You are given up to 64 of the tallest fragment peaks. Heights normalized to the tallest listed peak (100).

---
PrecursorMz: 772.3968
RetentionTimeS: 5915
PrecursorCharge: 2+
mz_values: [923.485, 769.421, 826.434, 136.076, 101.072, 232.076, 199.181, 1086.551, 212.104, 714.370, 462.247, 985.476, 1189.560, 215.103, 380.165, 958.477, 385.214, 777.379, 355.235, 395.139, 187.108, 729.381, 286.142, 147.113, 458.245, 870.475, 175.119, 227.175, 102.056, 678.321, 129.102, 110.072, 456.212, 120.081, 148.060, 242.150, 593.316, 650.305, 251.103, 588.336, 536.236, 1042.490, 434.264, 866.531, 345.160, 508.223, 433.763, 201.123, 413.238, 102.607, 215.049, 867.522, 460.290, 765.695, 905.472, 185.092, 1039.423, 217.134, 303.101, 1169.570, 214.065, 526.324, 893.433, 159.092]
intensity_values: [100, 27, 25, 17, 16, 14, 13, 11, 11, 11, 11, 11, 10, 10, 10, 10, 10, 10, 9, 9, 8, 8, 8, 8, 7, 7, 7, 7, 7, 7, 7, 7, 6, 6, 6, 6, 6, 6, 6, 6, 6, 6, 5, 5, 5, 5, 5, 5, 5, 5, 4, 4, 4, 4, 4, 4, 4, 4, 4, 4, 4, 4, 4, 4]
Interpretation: LLQCYPPPEDAAVK (99%)
PTMs: none
Elemental formula: C70H110N16O21S
Theoretical neutral mass: 1542.7752 Da
From protein: AP-2 complex subunit alpha-1 (AP2A1, O95782)
Taxon: Homo sapiens
Stretches of unproven order: P8-V13
Ions assigned:
923.485	y9
826.434	y8
136.076	imm Y
101.072	imm Q
232.076	internal QC
199.181	a2
1086.551	y10
462.247	y9²⁺
1189.560	y11
355.235	b3
395.139	internal QCY
729.381	y7
147.113	y1
458.245	b4
227.175	b2
102.056	imm E
129.102	y1-H2O
242.150	internal LQ
650.305	y12-H2O²⁺
536.236	internal PPPED
345.160	internal LQC
508.223	internal LQCY
905.472	y9-H2O

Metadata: The sample was taken from Homo sapiens. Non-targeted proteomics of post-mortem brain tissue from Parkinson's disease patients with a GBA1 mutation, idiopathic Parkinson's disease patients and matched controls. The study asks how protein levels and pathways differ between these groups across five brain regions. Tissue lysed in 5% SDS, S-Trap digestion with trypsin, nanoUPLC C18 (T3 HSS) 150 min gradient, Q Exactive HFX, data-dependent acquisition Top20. Sample details: material: brain tissue; clinical group: idiopathic Parkinson's disease. Protease for the digest: trypsin. MS/MS fragmentation: HCD.